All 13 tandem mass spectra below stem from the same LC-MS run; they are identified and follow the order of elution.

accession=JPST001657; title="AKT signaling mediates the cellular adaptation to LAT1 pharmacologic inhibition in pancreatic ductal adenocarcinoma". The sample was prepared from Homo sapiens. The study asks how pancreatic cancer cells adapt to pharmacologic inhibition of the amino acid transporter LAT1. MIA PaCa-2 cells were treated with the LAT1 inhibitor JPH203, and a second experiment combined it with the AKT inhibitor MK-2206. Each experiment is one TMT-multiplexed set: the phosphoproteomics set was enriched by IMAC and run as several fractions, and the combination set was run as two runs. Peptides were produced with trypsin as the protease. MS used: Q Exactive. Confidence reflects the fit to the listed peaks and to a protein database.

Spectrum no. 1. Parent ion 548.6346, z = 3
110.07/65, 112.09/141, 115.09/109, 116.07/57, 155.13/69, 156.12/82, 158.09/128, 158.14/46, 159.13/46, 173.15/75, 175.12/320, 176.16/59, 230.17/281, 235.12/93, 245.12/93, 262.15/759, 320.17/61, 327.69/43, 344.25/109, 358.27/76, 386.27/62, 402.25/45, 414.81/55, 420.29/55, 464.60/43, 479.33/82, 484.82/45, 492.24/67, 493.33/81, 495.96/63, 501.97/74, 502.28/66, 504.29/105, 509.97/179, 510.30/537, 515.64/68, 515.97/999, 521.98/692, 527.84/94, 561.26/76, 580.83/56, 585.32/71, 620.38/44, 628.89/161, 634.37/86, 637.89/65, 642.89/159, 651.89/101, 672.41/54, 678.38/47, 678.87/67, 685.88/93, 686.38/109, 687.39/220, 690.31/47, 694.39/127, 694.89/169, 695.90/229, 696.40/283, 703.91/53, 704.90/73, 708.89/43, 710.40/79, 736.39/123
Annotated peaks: y(1) 175.12 | y(2) 262.15 | y(4) 492.24 | b(1) 386.27 | b(4)^2 493.33 | y(1)-NH3 158.09 | y(2)-NH3 245.12 | y(5)-H3PO4 561.26 | y(6)-H3PO4 690.31 | y(8)-H3PO4^2 580.83 | b(3)-NH3^2 420.29 | b(4)-NH3^2 484.82 | b(5)-H3PO4^2 527.84 | b(7)-H3PO4^2 642.89 | prec-H3PO4^3 515.97 | R-NH3 immonium 112.09 | tag ion 230.17
Peptide matches:
#1 (tmt)-RK(tmt)LES(ph)TESR: almost certain

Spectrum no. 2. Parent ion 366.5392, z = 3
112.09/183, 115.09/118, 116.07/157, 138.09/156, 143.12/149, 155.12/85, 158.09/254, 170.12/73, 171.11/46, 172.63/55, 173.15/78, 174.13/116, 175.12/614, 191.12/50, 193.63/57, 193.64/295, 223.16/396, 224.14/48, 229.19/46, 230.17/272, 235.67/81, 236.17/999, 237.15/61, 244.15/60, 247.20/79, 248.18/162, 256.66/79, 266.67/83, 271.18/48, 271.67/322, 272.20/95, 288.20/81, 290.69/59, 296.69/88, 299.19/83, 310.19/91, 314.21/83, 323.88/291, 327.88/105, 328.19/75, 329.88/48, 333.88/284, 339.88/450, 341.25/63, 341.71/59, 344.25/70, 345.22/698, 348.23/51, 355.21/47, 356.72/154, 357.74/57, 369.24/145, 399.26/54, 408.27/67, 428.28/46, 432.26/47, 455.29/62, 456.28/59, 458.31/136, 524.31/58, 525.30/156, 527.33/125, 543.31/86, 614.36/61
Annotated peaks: y(1) 175.12 | y(2) 288.20 | y(3) 345.22 | y(4) 458.31 | b(1)^2 193.64 | b(2)^2 237.15 | y(1)-NH3 158.09 | y(2)-NH3 271.18 | y(3)-NH3 328.19 | y(5)-H3PO4 527.33 | y(6)-H3PO4 614.36 | b(2)-H2O 455.29 | b(2)-NH3 456.28 | b(3)-H3PO4^2 271.67 | b(5)-H3PO4^2 356.72 | prec-H3PO4^3 333.88 | R-NH3 immonium 112.09 | tag ion 230.17
Peptide matches:
#1 (tmt)-RSS(ph)IGLR: highly likely

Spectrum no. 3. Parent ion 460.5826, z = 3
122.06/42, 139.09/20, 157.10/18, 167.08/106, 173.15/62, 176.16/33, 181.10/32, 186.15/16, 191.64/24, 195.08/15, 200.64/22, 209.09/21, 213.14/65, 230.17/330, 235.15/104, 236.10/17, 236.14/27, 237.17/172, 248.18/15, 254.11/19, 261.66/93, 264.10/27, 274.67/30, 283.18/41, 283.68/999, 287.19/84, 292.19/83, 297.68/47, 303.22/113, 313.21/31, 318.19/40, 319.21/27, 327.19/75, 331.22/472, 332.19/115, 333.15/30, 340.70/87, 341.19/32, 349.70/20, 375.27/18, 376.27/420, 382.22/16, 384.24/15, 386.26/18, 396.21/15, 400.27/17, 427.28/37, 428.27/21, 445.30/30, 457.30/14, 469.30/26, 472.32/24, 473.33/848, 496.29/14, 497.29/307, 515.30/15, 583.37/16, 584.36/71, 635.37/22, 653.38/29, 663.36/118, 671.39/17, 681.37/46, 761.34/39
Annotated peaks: y(1) 376.27 | y(2) 473.33 | y(2)^2 237.17 | b(1) 331.22 | b(2) 428.27 | y(3)-H2O 583.37 | y(3)-NH3 584.36 | y(4)-NH3 671.39 | b(3)-H3PO4 497.29 | b(5)-H3PO4 681.37 | b(5)-H2O 761.34 | a(1) 303.22 | a(2) 400.27 | tag ion 230.17
Peptide matches:
#1 (tmt)-TPS(ph)PSQPK(tmt): highly likely

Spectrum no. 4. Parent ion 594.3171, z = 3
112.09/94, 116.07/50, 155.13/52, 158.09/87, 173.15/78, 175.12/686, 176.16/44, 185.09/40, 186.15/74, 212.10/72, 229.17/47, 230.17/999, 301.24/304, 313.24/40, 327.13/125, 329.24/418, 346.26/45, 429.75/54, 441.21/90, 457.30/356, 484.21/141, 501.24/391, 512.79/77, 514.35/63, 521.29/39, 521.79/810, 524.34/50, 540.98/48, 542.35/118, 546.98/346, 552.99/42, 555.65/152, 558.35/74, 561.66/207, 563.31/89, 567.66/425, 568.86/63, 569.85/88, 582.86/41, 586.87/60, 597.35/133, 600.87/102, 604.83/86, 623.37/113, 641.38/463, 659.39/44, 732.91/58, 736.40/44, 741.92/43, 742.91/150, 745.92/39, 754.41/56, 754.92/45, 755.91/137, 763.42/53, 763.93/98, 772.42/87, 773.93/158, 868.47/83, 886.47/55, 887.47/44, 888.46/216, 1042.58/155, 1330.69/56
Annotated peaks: y(1) 175.12 | y(5) 501.24 | y(6)^2 429.75 | y(8) 1042.58 | y(8)^2 521.79 | b(1) 329.24 | b(2) 457.30 | b(3) 558.35 | y(1)-NH3 158.09 | y(5)-NH3 484.21 | y(8)-H2O^2 512.79 | y(9)-H3PO4^2 563.31 | b(4)-H3PO4 641.38 | b(11)-H3PO4^2 754.92 | a(1) 301.24 | prec-H3PO4^3 561.66 | int(PS) 185.09 | int(PGG) 212.10 | int(PGGD) 327.13 | int(PSK(tmt)-H2O) 524.34 | int(PSK(tmt)) 542.35 | R-NH3 immonium 112.09 | tag ion 230.17
Peptide matches:
#1 (tmt)-VQTT(ph)PSK(tmt)PGGDR: almost certain

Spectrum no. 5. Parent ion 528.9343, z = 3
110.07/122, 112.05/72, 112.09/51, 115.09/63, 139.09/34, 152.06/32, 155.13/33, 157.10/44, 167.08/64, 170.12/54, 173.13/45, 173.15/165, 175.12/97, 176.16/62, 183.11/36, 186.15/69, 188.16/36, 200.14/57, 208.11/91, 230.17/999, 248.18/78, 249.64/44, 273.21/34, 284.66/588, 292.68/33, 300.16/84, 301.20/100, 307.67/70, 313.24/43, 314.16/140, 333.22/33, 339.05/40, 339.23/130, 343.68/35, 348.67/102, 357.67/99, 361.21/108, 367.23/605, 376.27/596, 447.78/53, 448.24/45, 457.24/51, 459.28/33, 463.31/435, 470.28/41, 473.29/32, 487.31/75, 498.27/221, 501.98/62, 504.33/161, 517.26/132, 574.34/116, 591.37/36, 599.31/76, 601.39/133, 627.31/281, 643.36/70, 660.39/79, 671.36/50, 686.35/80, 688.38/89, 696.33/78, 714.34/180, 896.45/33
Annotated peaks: y(1) 376.27 | y(2) 463.31 | y(3) 591.37 | b(1) 367.23 | b(2) 498.27 | b(2)^2 249.64 | b(3) 627.31 | b(3)^2 314.16 | b(4) 714.34 | b(4)^2 357.67 | y(3)-NH3 574.34 | y(4)-H3PO4 660.39 | b(4)-H2O 696.33 | b(4)-H2O^2 348.67 | b(6)-H3PO4 896.45 | a(1) 339.23 | a(2) 470.28 | a(3) 599.31 | a(4) 686.35 | H immonium 110.07 | tag ion 230.17
Peptide matches:
#1 (tmt)-HMESLS(ph)QSK(tmt): highly likely

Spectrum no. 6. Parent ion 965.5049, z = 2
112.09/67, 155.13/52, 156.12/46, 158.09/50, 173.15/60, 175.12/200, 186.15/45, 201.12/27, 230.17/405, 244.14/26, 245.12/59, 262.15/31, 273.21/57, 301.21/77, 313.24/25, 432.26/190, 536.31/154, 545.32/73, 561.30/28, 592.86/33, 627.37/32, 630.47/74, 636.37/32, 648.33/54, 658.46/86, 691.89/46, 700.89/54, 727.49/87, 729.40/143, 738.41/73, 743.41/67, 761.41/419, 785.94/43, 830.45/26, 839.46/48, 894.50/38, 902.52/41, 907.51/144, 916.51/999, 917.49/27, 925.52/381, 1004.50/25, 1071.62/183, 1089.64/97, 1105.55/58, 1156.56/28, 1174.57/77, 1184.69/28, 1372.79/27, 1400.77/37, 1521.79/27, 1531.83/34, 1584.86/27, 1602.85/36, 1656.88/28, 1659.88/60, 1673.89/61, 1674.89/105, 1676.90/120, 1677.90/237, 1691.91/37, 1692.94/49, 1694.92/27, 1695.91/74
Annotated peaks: y(1) 175.12 | y(2) 262.15 | y(4) 432.26 | y(5) 561.30 | y(6) 648.33 | y(7) 761.41 | y(9) 1004.50 | y(10) 1105.55 | b(1) 301.21 | b(2) 658.46 | y(1)-NH3 158.09 | y(2)-H2O 244.14 | y(2)-NH3 245.12 | y(7)-H2O 743.41 | y(11)-H3PO4 1174.57 | y(12)-H3PO4 1531.83 | b(3)-H3PO4 727.49 | b(6)-H3PO4 1071.62 | b(6)-H3PO4^2 536.31 | b(7)-H3PO4^2 592.86 | b(8)-H3PO4^2 636.37 | b(9)-H3PO4 1400.77 | b(9)-H3PO4^2 700.89 | b(10)-H3PO4^2 729.40 | b(11)-H3PO4^2 785.94 | a(1) 273.21 | a(2) 630.47 | prec-H3PO4^2 916.51 | int(LS) 201.12 | R-NH3 immonium 112.09 | tag ion 230.17
Peptide matches:
#1 (tmt)-AK(tmt)S(ph)TQDLSEGISR: almost certain

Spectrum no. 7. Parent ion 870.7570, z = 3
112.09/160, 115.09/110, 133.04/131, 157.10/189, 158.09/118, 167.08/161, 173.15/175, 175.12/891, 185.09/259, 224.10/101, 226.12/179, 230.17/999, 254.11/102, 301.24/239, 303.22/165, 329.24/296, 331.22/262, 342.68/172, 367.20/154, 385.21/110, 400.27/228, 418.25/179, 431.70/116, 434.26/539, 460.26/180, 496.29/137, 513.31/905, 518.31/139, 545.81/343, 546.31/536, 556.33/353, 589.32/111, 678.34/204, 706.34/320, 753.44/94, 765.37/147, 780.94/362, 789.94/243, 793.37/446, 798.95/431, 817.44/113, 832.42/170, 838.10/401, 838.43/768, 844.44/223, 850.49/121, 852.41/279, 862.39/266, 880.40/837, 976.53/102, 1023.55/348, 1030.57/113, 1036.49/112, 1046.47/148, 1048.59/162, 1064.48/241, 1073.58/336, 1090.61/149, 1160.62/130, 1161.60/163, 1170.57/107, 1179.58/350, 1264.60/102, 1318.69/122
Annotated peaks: y(1) 175.12 | y(4) 513.31 | y(7)^2 434.26 | b(1) 331.22 | b(2) 418.25 | b(3) 546.31 | b(4) 706.34 | b(5) 793.37 | b(6) 880.40 | b(8) 1064.48 | b(10) 1264.60 | y(1)-NH3 158.09 | y(4)-NH3 496.29 | y(6)-NH3 753.44 | y(7)-NH3 850.49 | y(10)-H3PO4 1090.61 | y(10)-H2O 1170.57 | y(10)-H3PO4^2 545.81 | y(11)-H3PO4^2 589.32 | y(14)-NH3^2 765.37 | b(6)-H2O 862.39 | b(8)-H2O 1046.47 | a(1) 303.22 | a(3) 518.31 | a(4) 678.34 | a(6) 852.41 | a(8) 1036.49 | prec-H3PO4^3 838.10 | int(SP-CO) 157.10 | int(SP-H2O) 167.08 | int(SP) 185.09 | int(PQ) 226.12 | int(SPSL) 385.21 | R-NH3 immonium 112.09 | C(cam) immonium 133.04 | tag ion 230.17 | prec-H3PO4^3 isotope 838.43
Peptide matches:
#1 (tmt)-TSQC(cam)SSPSLSASPGS(ph)PTRPQIR: almost certain

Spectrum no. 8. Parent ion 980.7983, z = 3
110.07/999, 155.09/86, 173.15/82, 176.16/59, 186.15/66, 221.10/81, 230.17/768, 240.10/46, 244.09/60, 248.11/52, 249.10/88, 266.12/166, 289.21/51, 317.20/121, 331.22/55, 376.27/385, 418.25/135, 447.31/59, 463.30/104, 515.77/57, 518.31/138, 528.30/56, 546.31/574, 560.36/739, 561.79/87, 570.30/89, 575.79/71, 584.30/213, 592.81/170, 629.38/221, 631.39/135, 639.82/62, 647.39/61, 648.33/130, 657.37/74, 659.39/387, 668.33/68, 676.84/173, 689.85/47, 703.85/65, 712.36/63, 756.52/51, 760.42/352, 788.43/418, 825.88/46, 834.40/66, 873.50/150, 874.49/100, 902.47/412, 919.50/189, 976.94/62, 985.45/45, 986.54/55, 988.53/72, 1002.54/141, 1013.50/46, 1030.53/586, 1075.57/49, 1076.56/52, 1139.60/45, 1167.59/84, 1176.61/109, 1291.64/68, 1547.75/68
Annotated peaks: y(1) 376.27 | y(2) 463.30 | y(3) 560.36 | b(1) 317.20 | b(2) 418.25 | b(3) 546.31 | b(4) 659.39 | b(5) 788.43 | b(6) 902.47 | b(7) 1030.53 | b(8) 1167.59 | b(8)^2 584.30 | b(9)^2 648.33 | b(10)^2 676.84 | b(11)^2 712.36 | b(16)^2 985.45 | y(4)-H3PO4 629.38 | y(5)-H3PO4 760.42 | y(6)-H3PO4 873.50 | y(7)-H3PO4 988.53 | y(8)-H3PO4 1075.57 | y(9)-H3PO4 1176.61 | y(10)-H3PO4 1291.64 | y(13)-H3PO4 1547.75 | b(3)-H2O 528.30 | b(7)-NH3 1013.50 | b(8)-NH3^2 575.79 | b(9)-NH3^2 639.82 | b(10)-NH3^2 668.33 | b(11)-NH3^2 703.85 | b(16)-NH3^2 976.94 | a(1) 289.21 | a(3) 518.31 | a(4) 631.39 | a(7) 1002.54 | a(8) 1139.60 | int(EN) 244.09 | int(QH) 266.12 | H immonium 110.07 | tag ion 230.17 | y(8)-H3PO4 isotope 1076.56
Peptide matches:
#1 (tmt)-STQIENQHQGAQDTSDLMS(ph)PSK(tmt): almost certain

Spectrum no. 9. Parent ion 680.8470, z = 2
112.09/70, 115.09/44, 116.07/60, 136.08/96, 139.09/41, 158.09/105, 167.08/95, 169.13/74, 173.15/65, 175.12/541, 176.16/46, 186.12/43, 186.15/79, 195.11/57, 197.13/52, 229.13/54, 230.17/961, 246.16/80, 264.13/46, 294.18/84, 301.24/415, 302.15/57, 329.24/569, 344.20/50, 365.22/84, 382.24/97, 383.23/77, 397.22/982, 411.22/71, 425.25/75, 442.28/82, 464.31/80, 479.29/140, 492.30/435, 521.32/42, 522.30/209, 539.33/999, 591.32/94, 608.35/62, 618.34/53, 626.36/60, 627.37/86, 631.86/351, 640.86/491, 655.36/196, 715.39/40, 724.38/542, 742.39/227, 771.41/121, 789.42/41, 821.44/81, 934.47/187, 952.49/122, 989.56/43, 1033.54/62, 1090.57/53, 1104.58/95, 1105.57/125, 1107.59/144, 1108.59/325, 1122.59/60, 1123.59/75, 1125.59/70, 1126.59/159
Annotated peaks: y(1) 175.12 | y(2) 246.16 | y(4) 442.28 | y(5) 539.33 | b(1) 329.24 | b(2) 492.30 | b(3) 655.36 | y(1)-NH3 158.09 | y(2)-NH3 229.13 | y(4)-NH3 425.25 | y(5)-NH3 522.30 | y(6)-H3PO4 608.35 | y(7)-H3PO4 771.41 | y(8)-H3PO4 934.47 | b(4)-H3PO4 724.38 | b(5)-H3PO4 821.44 | a(1) 301.24 | a(2) 464.31 | a(3) 627.37 | prec-H3PO4^2 631.86 | int(PV-CO) 169.13 | int(PP) 195.11 | int(PV) 197.13 | int(PPV) 294.18 | int(PPVA) 365.22 | R-NH3 immonium 112.09 | Y immonium 136.08 | tag ion 230.17
Peptide matches:
#1 (tmt)-VYYS(ph)PPVAR: almost certain

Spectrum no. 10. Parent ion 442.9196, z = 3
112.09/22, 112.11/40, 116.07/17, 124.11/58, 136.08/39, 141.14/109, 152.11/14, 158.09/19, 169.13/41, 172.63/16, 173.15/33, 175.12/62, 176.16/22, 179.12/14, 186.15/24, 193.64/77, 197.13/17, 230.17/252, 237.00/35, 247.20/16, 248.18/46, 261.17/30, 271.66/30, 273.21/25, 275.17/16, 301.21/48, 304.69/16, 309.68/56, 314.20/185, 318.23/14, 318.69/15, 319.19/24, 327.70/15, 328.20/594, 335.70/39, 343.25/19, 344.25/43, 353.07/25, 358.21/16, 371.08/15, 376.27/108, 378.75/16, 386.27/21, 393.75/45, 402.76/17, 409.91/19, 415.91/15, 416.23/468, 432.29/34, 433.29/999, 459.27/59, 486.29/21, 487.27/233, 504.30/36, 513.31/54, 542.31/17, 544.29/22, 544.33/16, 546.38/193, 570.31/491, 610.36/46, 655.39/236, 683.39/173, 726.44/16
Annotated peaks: y(1) 376.27 | y(2) 433.29 | y(3) 546.38 | b(1) 301.21 | b(2) 416.23 | b(3) 487.27 | b(4)-H3PO4 570.31 | b(5)-H3PO4 683.39 | a(1) 273.21 | a(3) 459.27 | tag ion 230.17
Peptide matches:
#1 (tmt)-ADAT(ph)LIGK(tmt): almost certain

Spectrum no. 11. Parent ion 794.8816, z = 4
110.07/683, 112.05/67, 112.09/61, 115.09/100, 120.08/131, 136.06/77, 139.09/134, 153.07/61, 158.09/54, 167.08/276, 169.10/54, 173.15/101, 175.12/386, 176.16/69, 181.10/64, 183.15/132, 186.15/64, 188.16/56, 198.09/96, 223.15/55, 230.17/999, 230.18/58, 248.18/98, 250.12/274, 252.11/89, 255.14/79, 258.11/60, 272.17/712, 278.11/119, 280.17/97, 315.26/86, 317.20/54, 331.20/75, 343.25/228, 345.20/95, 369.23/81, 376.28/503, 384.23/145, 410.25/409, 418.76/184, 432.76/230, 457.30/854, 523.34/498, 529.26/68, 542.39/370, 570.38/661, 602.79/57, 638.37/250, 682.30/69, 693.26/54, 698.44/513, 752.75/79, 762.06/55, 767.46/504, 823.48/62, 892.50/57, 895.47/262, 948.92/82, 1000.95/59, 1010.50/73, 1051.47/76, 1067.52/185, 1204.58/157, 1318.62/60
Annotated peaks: y(1) 376.28 | y(2) 523.34 | y(3) 638.37 | y(6) 895.47 | y(7) 1010.50 | y(8) 1067.52 | y(9) 1204.58 | y(9)^2 602.79 | y(10) 1318.62 | y(16)^2 1000.95 | y(17)^2 1051.47 | b(1) 343.25 | b(2) 457.30 | b(3) 570.38 | b(4) 698.44 | y(15)-NH3^2 948.92 | b(5)-H3PO4 767.46 | a(1) 315.26 | a(3) 542.39 | int(HN) 252.11 | int(QE) 258.11 | H immonium 110.07 | F immonium 120.08 | tag ion 230.17
Peptide matches:
#1 (tmt)-LNIQS(ph)PLTSQENSHNHGDGAEDFK(tmt): almost certain

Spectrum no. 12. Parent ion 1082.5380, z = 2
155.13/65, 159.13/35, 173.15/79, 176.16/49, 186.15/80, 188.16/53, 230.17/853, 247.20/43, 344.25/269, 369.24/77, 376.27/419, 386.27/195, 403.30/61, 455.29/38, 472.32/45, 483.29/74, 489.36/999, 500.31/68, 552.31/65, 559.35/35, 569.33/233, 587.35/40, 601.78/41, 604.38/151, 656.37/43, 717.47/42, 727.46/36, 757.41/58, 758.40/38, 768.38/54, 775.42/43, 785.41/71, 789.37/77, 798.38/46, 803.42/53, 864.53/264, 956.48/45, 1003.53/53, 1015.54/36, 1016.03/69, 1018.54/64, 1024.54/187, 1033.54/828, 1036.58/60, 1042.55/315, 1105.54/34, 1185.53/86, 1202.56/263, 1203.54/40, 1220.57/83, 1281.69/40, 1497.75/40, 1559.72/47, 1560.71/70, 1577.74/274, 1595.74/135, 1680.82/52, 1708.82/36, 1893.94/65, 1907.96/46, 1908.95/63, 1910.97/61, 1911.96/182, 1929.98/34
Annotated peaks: y(1) 376.27 | y(2) 489.36 | y(3) 604.38 | y(4) 717.47 | y(5) 864.53 | y(7) 1036.58 | y(10) 1281.69 | y(12) 1497.75 | b(1) 386.27 | b(2) 500.31 | y(3)-NH3 587.35 | y(14)-H3PO4 1680.82 | b(2)-NH3 483.29 | b(3)-H3PO4 569.33 | b(4)-H3PO4 656.37 | b(5)-H3PO4 785.41 | b(10)-H3PO4 1202.56 | b(10)-H3PO4^2 601.78 | b(13)-H3PO4 1577.74 | b(13)-H3PO4^2 789.37 | a(2) 472.32 | prec-H3PO4^2 1033.54 | tag ion 230.17
Peptide matches:
#1 (tmt)-RNS(ph)SEASSGDFLDLK(tmt): almost certain

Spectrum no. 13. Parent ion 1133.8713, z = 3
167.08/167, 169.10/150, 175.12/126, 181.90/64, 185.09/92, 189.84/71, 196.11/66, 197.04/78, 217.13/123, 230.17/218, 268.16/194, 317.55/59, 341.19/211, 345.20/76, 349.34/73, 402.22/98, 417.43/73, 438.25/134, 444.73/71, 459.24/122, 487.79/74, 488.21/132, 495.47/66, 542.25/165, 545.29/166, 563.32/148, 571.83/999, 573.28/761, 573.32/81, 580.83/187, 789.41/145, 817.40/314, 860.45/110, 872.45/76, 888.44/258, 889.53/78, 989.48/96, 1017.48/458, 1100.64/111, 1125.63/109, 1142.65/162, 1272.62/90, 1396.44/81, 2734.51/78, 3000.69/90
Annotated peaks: y(1) 175.12 | b(1) 345.20 | b(2) 402.22 | b(3) 459.24 | b(4) 573.28 | b(6) 817.40 | b(7) 888.44 | b(8) 1017.48 | y(3)-H3PO4 341.19 | y(7)-H3PO4^2 438.25 | y(8)-H3PO4^2 487.79 | y(10)-H3PO4 1142.65 | y(10)-H3PO4^2 571.83 | y(15)-H3PO4^2 872.45 | a(4) 545.29 | a(6) 789.41 | a(7) 860.45 | a(8) 989.48 | int(PS-H2O) 167.08 | int(PA) 169.10 | int(PS) 185.09 | int(PAV) 268.16 | int(PFQD) 488.21 | int(PSELD) 542.25 | tag ion 230.17
Peptide matches:
#1 (tmt)-DGGNPFAEPSELDNPFQDPAVIQHRPS(ph)R: highly likely